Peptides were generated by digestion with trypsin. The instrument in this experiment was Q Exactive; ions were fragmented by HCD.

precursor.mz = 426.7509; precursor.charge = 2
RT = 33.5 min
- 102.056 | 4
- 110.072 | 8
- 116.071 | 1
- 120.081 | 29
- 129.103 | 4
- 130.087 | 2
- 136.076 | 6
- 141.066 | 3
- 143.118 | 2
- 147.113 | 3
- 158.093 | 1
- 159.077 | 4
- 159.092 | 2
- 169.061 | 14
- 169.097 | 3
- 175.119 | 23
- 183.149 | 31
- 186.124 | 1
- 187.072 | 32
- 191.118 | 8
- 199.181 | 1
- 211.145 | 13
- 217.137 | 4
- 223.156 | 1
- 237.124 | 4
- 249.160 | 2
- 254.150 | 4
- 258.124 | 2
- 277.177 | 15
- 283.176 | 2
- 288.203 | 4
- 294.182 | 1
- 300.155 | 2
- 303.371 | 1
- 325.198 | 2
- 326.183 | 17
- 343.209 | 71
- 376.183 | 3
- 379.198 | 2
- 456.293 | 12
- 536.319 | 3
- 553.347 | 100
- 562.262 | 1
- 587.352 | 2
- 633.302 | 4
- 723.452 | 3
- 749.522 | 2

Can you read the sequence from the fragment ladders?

The precursor at m/z 426.7509 with charge 2+ has a neutral mass of 851.487 Da.

The y ladder begins at 19.018 (water plus a proton) and is read from the C-terminus:
y1 175.119: +156.101 = R
y3 343.209: +168.090 = maybe A + P; order not shown
y4 456.293: +113.084 = L/I
y5 553.347: +97.054 = P
y7 723.452: +170.105 = maybe A + V, or G + L/I; order not shown
How far from the last y ion to MH+? 129.04 = E

The b ions, taken from the N-terminus, build up from a proton (1.007):
b(n) 187.072: +186.065 = maybe W, or A + D, or E + G; order not shown
b(n) 300.155: +113.083 = L/I

Joining the ladders at b 187.072 and y 723.452: 57.02 = G

Together the steps give EGLPL(168.090 Da)R, with each open stretch written as its mass. Leu and Ile weigh the same, so both are written L.

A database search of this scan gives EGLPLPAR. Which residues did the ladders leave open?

PA weighs 168.090, for the gap of 168.090.
Calculated mass 851.487 Da; observed 851.487 Da.

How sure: 0.99
Fragment assignments: 102.056 a1 | 158.093 y1-17 | 159.077 a2 | 169.061 b2-18 | 169.097 PA internal | 175.119 y1 | 183.149 LP-28 internal | 187.072 b2 | 211.145 LP internal | 277.177 y5^2 | 300.155 b3 | 325.198 y3-18 | 326.183 y3-17 | 343.209 y3 | 379.198 b4-18 | 456.293 y4 | 536.319 y5-17 | 553.347 y5 | 723.452 y7